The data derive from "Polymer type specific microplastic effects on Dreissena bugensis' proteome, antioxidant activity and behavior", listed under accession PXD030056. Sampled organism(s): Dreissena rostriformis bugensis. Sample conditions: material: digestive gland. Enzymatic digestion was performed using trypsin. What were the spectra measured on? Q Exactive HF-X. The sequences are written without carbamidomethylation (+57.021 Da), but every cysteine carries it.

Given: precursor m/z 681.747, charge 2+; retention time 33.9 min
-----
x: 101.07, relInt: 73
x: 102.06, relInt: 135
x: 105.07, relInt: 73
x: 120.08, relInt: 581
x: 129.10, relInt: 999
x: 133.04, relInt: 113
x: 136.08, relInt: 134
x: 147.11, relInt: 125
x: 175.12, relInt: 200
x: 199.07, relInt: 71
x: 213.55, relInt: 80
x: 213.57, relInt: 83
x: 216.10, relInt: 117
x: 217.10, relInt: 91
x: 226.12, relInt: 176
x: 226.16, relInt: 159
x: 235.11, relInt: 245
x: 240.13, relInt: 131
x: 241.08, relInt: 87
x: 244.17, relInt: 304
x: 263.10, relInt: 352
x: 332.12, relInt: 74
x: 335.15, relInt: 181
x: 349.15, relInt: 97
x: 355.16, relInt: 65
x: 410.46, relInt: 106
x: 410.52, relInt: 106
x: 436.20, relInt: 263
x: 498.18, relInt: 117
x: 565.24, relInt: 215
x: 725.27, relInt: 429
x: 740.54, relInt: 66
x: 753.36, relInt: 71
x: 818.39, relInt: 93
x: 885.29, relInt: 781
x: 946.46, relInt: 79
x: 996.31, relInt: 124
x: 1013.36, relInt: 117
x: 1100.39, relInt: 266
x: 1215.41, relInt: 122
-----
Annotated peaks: immonium Q (101.07), immonium E (102.06), immonium C(cam) (133.04), immonium Y (136.08), y1 (175.12), b2-H2O (217.10), b2 (235.11), y2 (335.15), y3 (436.20), y7-H2O^2 (498.18), y4 (565.24), y5 (725.27), y6 (885.29), y7 (1013.36)
Putative peptide: YADQCCETCR
Certainty: near certain, 99%
PTMs: only the fixed ones
Calculated mass: 1361.4799 Da
Share of listed intensity explained: 40%
Cleavages seen: 8 of 9
Neutral mass: 1361.479 Da